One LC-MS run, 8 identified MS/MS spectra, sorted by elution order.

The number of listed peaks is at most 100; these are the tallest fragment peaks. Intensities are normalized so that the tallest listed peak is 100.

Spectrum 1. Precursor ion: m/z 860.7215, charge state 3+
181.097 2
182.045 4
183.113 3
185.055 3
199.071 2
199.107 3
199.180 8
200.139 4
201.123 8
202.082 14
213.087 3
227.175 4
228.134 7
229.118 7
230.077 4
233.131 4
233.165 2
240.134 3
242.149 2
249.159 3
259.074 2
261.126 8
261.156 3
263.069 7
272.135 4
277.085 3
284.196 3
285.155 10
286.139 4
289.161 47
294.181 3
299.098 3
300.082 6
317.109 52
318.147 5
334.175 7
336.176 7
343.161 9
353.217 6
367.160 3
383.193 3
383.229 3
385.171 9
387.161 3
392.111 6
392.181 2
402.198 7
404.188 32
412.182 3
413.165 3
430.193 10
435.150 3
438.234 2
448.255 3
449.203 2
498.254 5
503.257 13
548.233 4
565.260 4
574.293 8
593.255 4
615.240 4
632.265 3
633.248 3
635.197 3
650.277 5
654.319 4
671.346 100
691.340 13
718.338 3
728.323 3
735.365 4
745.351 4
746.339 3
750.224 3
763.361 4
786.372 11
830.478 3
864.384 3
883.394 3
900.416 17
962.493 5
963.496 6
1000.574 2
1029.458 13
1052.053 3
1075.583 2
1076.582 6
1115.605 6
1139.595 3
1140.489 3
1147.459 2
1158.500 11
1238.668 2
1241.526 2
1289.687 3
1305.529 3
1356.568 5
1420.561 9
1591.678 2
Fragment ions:
289.16 → y2 +NR
404.19 → y3 +D
503.26 → y4 +V
574.29 → y5 +A
671.35 → y6 +P
336.18 → y6²⁺
786.37 → y7 +D
900.42 → y8 +N
1029.46 → y9 +E
1158.50 → y10 +E
1305.53 → y11 +M[+15.9949]
1420.56 → y12 +D
202.08 → b2 +SN
317.11 → b3 +D
430.19 → b4 +L
593.26 → b5 +Y
650.28 → b6 +G
763.36 → b7 +I
272.14 → y2-NH3
387.16 → y3-NH3
654.32 → y6-NH3
883.39 → y8-NH3
1140.49 → y10-H2O
1356.57 → y12-CH4SO
185.06 → b2-NH3
299.10 → b3-H2O
300.08 → b3-NH3
412.18 → b4-H2O
413.17 → b4-NH3
632.27 → b6-H2O
633.25 → b6-NH3
745.35 → b7-H2O
746.34 → b7-NH3
402.20 → a4
565.26 → a5
735.37 → a7
199.18 → internal-IL-CO
200.14 → internal-LN-CO
201.12 → internal-DL-CO
213.09 → internal-DP
227.18 → internal-IL
228.13 → internal-LN
229.12 → internal-DL
230.08 → internal-ND
259.07 → internal-M[+15.9949]E-H2O
263.07 → internal-DM[+15.9949]
277.09 → internal-M[+15.9949]E
284.20 → internal-GIL
285.16 → internal-LNG
286.14 → internal-GID
334.18 → internal-LYG
343.16 → internal-NDL
383.19 → internal-DPAV
392.11 → internal-DM[+15.9949]E
392.18 → internal-DLY
449.20 → internal-DLYG
Sequence: SNDLYGILNGIDM[+15.9949]EENDPAVDNR
Conf.: 99%
Alternatives: n/a
Looks chimeric with: M[+15.9949]LGINVIGTIPAFDGGK (2+, m/z 859.96): b2 261.13, y3 261.16, b3 318.15, y7 691.34, y10 962.49, y11 1075.58

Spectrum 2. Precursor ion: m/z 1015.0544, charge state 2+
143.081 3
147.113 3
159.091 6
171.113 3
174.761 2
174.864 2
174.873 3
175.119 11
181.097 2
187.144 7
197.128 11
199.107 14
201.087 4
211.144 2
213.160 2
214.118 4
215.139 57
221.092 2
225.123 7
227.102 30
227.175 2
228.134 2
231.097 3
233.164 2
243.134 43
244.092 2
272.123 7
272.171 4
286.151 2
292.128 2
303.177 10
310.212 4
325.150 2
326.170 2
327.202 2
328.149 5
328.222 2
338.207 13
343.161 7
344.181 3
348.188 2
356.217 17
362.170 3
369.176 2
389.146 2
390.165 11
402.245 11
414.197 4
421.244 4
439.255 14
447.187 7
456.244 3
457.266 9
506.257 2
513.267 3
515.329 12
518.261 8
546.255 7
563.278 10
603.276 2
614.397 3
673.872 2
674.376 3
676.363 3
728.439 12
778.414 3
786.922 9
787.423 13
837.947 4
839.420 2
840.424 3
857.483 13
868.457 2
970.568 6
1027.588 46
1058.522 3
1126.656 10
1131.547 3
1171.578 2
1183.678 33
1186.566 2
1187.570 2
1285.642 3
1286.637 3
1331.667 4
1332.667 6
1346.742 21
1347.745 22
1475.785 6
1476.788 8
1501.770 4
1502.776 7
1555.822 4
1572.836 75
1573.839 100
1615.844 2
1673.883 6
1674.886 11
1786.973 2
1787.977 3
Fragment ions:
175.12 → y1 +R
303.18 → y2 +Q
402.25 → y3 +V
515.33 → y4 +L
614.40 → y5 +V
728.44 → y6 +N
857.48 → y7 +E
970.57 → y8 +L
1027.59 → y9 +G
1126.66 → y10 +V
1183.68 → y11 +G
1346.74 → y12 +Y
673.87 → y12²⁺
1475.79 → y13 +E
1572.84 → y14 +P
786.92 → y14²⁺
1673.88 → y15 +T
1786.97 → y16 +L
243.13 → b2 +EI
356.22 → b3 +L
457.27 → b4 +T
286.15 → y2-NH3
1555.82 → y14-NH3
778.41 → y14-NH3²⁺
225.12 → b2-H2O
338.21 → b3-H2O
439.26 → b4-H2O
215.14 → a2
328.22 → a3
171.11 → internal-GL
181.10 → internal-TP-H2O
199.11 → internal-TP
213.16 → internal-VL
214.12 → internal-NV
221.09 → internal-YG
227.10 → internal-PE
227.18 → internal-IL
228.13 → internal-VQ
244.09 → internal-EN
325.15 → internal-ENV-H2O
327.20 → internal-NVL
328.15 → internal-TPE
343.16 → internal-ENV
390.17 → internal-PEY
414.20 → internal-GLEN
447.19 → internal-PEYG
456.24 → internal-LENV
546.26 → internal-PEYGV
603.28 → internal-PEYGVG
674.38 → y12²⁺ isotope
787.42 → y14²⁺ isotope
1347.75 → y12 isotope
1476.79 → y13 isotope
1573.84 → y14 isotope
1674.89 → y15 isotope
1787.98 → y16 isotope
Sequence: EILTPEYGVGLENVLVQR
Conf.: 99%
Alternatives: n/a

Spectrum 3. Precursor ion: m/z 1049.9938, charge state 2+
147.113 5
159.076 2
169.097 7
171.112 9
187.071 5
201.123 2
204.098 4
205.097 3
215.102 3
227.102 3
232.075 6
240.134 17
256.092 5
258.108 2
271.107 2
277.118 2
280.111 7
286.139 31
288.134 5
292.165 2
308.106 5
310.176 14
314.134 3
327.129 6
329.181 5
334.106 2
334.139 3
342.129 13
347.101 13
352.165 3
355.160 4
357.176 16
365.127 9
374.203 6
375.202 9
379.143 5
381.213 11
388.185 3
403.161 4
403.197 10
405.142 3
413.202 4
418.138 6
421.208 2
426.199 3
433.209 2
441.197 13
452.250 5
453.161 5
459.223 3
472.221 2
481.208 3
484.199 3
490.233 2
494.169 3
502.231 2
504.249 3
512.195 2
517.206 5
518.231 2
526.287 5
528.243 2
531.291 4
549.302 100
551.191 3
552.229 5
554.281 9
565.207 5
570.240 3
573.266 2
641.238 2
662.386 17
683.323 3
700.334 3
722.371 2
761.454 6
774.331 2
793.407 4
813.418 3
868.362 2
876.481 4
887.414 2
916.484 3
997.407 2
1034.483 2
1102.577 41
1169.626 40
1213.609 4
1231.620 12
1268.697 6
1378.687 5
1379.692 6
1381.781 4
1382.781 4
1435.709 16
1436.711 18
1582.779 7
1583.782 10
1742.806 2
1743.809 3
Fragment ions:
147.11 → y1 +K
310.18 → y2 +Y
381.21 → y3 +A
452.25 → y4 +A
549.30 → y5 +P
662.39 → y6 +L
761.45 → y7 +V
876.48 → y8 +D
1102.58 → y10 +PE
1231.62 → y11 +E
1378.69 → y12 +F
1435.71 → y13 +G
1582.78 → y14 +F
1742.81 → y15 +C[+57.0215]
171.11 → b2 +AV
286.14 → b3 +D
357.18 → b4 +A
517.21 → b5 +C[+57.0215]
868.36 → b8 +FGF
997.41 → b9 +E
292.17 → y2-H2O
1213.61 → y11-H2O
329.18 → a4
159.08 → internal-DA-CO
169.10 → internal-PA
187.07 → internal-DA
205.10 → internal-FG
215.10 → internal-VD
227.10 → internal-EP
232.08 → internal-AC[+57.0215]
240.13 → internal-PAA
277.12 → internal-FE
280.11 → internal-C[+57.0215]F-CO
308.11 → internal-C[+57.0215]F
334.14 → internal-GFE
342.13 → internal-PED
347.10 → internal-DAC[+57.0215]
352.17 → internal-FGF
365.13 → internal-C[+57.0215]FG
379.14 → internal-AC[+57.0215]F
403.20 → internal-PAAY
441.20 → internal-PEDV
481.21 → internal-FGFE
494.17 → internal-DAC[+57.0215]F
512.20 → internal-C[+57.0215]FGF
554.28 → internal-PEDVL
1379.69 → y12 isotope
1436.71 → y13 isotope
1583.78 → y14 isotope
1743.81 → y15 isotope
Sequence: AVDAC[+57.0215]FGFEPEDVLPAAYK
Conf.: 99%
Alternatives: n/a
Looks chimeric with: TVAAM[+15.9949]DLLVPGVGEIIGGSQR (2+, m/z 1050.06): b2 201.12, b5 490.23, y5 504.25, y9 916.48, y12 1169.63, y13 1268.70, y14 1381.78

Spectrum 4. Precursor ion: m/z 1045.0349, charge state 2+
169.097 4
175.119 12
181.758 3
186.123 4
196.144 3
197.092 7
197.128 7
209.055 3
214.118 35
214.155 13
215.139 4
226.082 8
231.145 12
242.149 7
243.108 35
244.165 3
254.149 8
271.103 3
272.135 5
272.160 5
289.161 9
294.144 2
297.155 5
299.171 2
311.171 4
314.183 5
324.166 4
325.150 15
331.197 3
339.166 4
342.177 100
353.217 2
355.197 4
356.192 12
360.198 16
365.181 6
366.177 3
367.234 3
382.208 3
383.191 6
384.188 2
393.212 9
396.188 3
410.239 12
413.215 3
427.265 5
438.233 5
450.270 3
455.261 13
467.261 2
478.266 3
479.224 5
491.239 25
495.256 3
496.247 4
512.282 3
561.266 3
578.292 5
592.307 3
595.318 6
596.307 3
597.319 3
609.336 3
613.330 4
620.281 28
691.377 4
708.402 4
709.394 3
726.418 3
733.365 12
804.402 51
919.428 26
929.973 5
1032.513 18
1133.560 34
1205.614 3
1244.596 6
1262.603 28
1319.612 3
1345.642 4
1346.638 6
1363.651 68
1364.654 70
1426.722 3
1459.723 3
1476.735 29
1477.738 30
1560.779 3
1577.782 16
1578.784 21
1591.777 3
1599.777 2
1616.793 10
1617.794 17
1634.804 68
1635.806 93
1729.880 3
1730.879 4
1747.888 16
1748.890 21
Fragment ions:
175.12 → y1 +R
289.16 → y2 +N
360.20 → y3 +A
491.24 → y4 +M
620.28 → y5 +E
733.37 → y6 +I
804.40 → y7 +A
919.43 → y8 +D
1032.51 → y9 +L
1133.56 → y10 +T
1262.60 → y11 +E
1363.65 → y12 +T
1476.74 → y13 +L
1577.78 → y14 +T
1634.80 → y15 +G
1747.89 → y16 +I
214.12 → b2 +VN
342.18 → b3 +Q
455.26 → b4 +I
512.28 → b5 +G
613.33 → b6 +T
726.42 → b7 +L
1729.88 → b16
272.14 → y2-NH3
1244.60 → y11-H2O
1345.64 → y12-H2O
1616.79 → y15-H2O
197.09 → b2-NH3
324.17 → b3-H2O
325.15 → b3-NH3
438.23 → b4-NH3
495.26 → b5-NH3
595.32 → b6-H2O
596.31 → b6-NH3
708.40 → b7-H2O
709.39 → b7-NH3
186.12 → a2
314.18 → a3
427.27 → a4
197.13 → internal-TL-H2O
214.16 → internal-QI-CO
215.14 → internal-TL
242.15 → internal-QI
243.11 → internal-NQ
254.15 → internal-IGT-H2O
272.16 → internal-IGT
299.17 → internal-QIG
356.19 → internal-NQI
413.22 → internal-NQIG
1364.65 → y12 isotope
1477.74 → y13 isotope
1578.78 → y14 isotope
1617.79 → y15-H2O isotope
1635.81 → y15 isotope
1730.88 → b16 isotope
1748.89 → y16 isotope
Sequence: VNQIGTLTETLDAIEMANR
Conf.: 99%
Alternatives: n/a

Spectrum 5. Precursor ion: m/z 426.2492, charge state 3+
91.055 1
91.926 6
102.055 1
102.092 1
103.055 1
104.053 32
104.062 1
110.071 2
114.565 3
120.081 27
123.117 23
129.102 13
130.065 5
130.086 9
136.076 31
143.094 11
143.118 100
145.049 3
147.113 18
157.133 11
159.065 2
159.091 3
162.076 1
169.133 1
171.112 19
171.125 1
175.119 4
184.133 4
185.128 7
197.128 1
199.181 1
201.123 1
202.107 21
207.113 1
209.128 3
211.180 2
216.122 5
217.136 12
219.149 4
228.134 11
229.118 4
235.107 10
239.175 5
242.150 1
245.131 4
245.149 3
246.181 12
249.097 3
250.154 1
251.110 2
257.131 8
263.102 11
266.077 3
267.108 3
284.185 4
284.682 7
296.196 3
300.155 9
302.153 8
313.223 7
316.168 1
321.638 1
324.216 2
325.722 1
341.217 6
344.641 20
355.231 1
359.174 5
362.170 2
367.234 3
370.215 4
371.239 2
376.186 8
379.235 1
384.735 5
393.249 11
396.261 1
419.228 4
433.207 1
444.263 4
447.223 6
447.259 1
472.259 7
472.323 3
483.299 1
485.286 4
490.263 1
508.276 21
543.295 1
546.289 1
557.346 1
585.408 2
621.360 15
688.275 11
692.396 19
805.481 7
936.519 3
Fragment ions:
147.11 → y1 +K
246.18 → y2 +V
393.25 → y3 +F
197.13 → y3²⁺
508.28 → y4 +D
621.36 → y5 +I
692.40 → y6 +A
805.48 → y7 +L
936.52 → y8 +M
171.11 → b2 +GI
228.13 → b3 +G
341.22 → b4 +L
472.26 → b5 +M
129.10 → y1-H2O
130.09 → y1-NH3
490.26 → y4-H2O
143.12 → a2
313.22 → a4
444.26 → a5
157.13 → internal-LA-CO
185.13 → internal-LA
201.12 → internal-ID-CO
217.14 → internal-LM-CO
229.12 → internal-ID
235.11 → internal-DF-CO
245.13 → internal-LM
263.10 → internal-DF
300.16 → internal-AID
302.15 → internal-GLM
316.17 → internal-MLA
362.17 → internal-DFV
376.19 → internal-IDF
447.22 → internal-AIDF
104.05 → imm(M)
120.08 → imm(F)
Sequence: GIGLMLAIDFVK
Conf.: 99%
Alternatives: n/a

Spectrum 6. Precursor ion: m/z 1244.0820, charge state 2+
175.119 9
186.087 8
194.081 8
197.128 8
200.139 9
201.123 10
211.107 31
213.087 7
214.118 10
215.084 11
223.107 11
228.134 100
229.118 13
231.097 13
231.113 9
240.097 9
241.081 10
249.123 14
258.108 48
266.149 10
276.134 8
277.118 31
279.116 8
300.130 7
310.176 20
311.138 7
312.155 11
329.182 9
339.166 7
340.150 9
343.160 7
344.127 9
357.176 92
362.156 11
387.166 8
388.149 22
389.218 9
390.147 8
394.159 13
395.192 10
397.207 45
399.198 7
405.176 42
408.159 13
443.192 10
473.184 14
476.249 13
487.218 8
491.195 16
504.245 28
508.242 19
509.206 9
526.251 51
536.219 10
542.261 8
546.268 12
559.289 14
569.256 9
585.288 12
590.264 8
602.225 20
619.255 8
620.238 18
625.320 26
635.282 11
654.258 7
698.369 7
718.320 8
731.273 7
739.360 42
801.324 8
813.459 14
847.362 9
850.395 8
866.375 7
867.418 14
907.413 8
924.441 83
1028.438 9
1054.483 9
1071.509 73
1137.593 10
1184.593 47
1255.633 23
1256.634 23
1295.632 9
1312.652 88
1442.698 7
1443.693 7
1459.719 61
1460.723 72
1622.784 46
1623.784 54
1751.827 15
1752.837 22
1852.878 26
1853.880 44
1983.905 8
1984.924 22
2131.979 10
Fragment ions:
310.18 → y2 +YK
397.21 → y3 +S
526.25 → y4 +E
625.32 → y5 +V
739.36 → y6 +N
867.42 → y7 +Q
924.44 → y8 +G
1071.51 → y9 +F
1184.59 → y10 +L
1255.63 → y11 +A
1312.65 → y12 +G
1459.72 → y13 +F
1622.78 → y14 +Y
1751.83 → y15 +E
1852.88 → y16 +T
1983.91 → y17 +M
228.13 → b2 +VQ
357.18 → b3 +E
504.25 → b4 +F
635.28 → b5 +M
1028.44 → b8 +TEY
508.24 → y4-H2O
850.40 → y7-NH3
907.41 → y8-NH3
1054.48 → y9-NH3
1295.63 → y12-NH3
1442.70 → y13-NH3
211.11 → b2-NH3
339.17 → b3-H2O
340.15 → b3-NH3
487.22 → b4-NH3
718.32 → b6-H2O
847.36 → b7-H2O
200.14 → a2
329.18 → a3
476.25 → a4
186.09 → internal-GQ
201.12 → internal-VE-CO
213.09 → internal-TE-H2O
214.12 → internal-NV
229.12 → internal-VE
231.10 → internal-TE
240.10 → internal-QE-H2O
249.12 → internal-EF-CO
258.11 → internal-QE
276.13 → internal-FGA
277.12 → internal-EF
279.12 → internal-FM
300.13 → internal-GQN
311.14 → internal-YF
343.16 → internal-NVE
387.17 → internal-QEF-H2O
389.22 → internal-FGAL
390.15 → internal-EFM-H2O
394.16 → internal-TEY
399.20 → internal-GQNV
405.18 → internal-QEF
408.16 → internal-EFM
509.21 → internal-EFMT
536.22 → internal-QEFM
1256.63 → y11 isotope
1443.69 → y13-NH3 isotope
1460.72 → y13 isotope
1623.78 → y14 isotope
1752.84 → y15 isotope
1853.88 → y16 isotope
Sequence: VQEFMTEYFGALFGQNVESYK
Conf.: 99%
Alternatives: n/a

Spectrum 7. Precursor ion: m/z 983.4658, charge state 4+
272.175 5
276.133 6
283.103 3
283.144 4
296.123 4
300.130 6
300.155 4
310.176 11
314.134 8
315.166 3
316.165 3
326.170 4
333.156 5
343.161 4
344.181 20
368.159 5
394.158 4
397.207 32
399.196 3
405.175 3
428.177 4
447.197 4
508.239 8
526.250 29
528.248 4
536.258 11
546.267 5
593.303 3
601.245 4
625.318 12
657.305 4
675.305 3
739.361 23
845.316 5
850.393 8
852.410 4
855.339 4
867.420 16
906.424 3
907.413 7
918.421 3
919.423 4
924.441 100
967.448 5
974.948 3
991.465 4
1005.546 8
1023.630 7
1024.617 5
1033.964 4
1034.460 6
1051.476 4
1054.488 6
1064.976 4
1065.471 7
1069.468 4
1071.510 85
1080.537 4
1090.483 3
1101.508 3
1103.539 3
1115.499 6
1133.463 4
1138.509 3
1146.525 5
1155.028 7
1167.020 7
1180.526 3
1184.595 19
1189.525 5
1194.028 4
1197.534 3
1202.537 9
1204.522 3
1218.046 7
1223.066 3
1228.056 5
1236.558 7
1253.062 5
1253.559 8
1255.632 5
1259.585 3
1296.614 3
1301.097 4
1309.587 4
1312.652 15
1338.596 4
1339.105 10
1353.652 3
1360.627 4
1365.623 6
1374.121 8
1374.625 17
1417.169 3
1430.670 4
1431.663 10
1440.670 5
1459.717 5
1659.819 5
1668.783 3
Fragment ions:
310.18 → y2 +YK
397.21 → y3 +S
526.25 → y4 +E
625.32 → y5 +V
739.36 → y6 +N
867.42 → y7 +Q
924.44 → y8 +G
1071.51 → y9 +F
536.26 → y9²⁺
1184.60 → y10 +L
1255.63 → y11 +A
1312.65 → y12 +G
1459.72 → y13 +F
344.18 → b3 +IET
657.31 → b6 +PDT
1155.03 → b20²⁺
1236.56 → b21²⁺ +Y
1338.60 → b23²⁺ +FG
1374.12 → b24²⁺ +A
1430.67 → b25²⁺ +L
508.24 → y4-H2O
850.39 → y7-NH3
906.42 → y8-H2O
907.41 → y8-NH3
1054.49 → y9-NH3
918.42 → y16-NH3²⁺
326.17 → b3-H2O
1301.10 → b22-H2O²⁺
276.13 → internal-FGA
296.12 → internal-TPD-H2O
300.13 → internal-GQN
314.13 → internal-TPD
333.16 → internal-FGQ
343.16 → internal-NVE
368.16 → internal-YFG
394.16 → internal-TEY
399.20 → internal-GQNV
405.18 → internal-QEF
447.20 → internal-FGQN
601.25 → internal-PDTSAE
1339.11 → b23²⁺ isotope
1374.63 → b24²⁺ isotope
Sequence: IETPDTSAEEDKKVQEFMTEYFGALFGQNVESYK
Conf.: 90%
Alternatives: n/a

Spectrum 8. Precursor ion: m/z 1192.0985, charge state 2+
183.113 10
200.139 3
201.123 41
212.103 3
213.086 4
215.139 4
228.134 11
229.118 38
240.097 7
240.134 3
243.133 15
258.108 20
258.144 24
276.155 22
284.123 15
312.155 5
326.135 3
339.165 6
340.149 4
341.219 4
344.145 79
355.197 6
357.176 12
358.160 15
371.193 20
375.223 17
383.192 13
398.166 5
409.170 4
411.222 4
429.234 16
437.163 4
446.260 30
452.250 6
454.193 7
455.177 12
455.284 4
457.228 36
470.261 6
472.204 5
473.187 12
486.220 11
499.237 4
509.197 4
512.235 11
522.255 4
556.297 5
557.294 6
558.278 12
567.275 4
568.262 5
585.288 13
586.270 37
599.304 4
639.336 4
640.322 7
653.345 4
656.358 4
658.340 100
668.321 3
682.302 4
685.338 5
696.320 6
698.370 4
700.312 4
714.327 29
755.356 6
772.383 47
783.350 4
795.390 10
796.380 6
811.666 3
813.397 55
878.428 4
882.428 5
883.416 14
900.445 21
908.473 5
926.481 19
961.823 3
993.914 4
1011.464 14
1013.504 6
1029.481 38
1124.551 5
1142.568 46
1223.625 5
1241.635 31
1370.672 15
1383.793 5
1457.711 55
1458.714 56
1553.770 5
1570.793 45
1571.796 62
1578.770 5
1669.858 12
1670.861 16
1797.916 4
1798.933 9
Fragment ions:
276.16 → y2 +EK
375.22 → y3 +V
446.26 → y4 +A
658.34 → y6 +PD
772.38 → y7 +N
900.45 → y8 +Q
1029.48 → y9 +E
1370.67 → y12 +EVL
1457.71 → y13 +S
1570.79 → y14 +I
1669.86 → y15 +V
1797.92 → y16 +Q
229.12 → b2 +DL
344.15 → b3 +D
457.23 → b4 +L
586.27 → b5 +E
714.33 → b6 +Q
813.40 → b7 +V
926.48 → b8 +I
1013.50 → b9 +S
1241.64 → b11 +EV
258.14 → y2-H2O
429.23 → y4-NH3
640.32 → y6-H2O
755.36 → y7-NH3
882.43 → y8-H2O
883.42 → y8-NH3
1011.46 → y9-H2O
1553.77 → y14-NH3
326.14 → b3-H2O
568.26 → b5-H2O
696.32 → b6-H2O
795.39 → b7-H2O
908.47 → b8-H2O
1124.55 → b10-H2O
201.12 → a2
558.28 → a5
200.14 → internal-QV-CO
212.10 → internal-NP
213.09 → internal-PD
215.14 → internal-LE-CO
228.13 → internal-QV
240.10 → internal-EQ-H2O
243.13 → internal-LE
258.11 → internal-EQ
284.12 → internal-PDA
339.17 → internal-EQV-H2O
340.15 → internal-DLE-H2O
341.22 → internal-QVI
357.18 → internal-EQV
358.16 → internal-DLE
371.19 → internal-LEQ
383.19 → internal-PDAV
398.17 → internal-NPDA
470.26 → internal-LEQV
486.22 → internal-DLEQ
512.24 → internal-PDAVE
1458.71 → y13 isotope
1571.80 → y14 isotope
1670.86 → y15 isotope
1798.93 → y16 isotope
Sequence: DLDLEQVISEVLEQNPDAVEK
Conf.: 99%
Alternatives: n/a

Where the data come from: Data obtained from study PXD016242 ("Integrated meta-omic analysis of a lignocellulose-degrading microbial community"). Experimental condition: organism: SEM1b microbial consortium (Ruminiclostridium thermocellum, Coprothermobacter proteolyticus, Methanothermobacter thermautotrophicus and others); material: cells from culture; medium: spruce cellulose medium; time: 18 h. The proteins had been digested by trypsin. Measured on Q Exactive (HCD).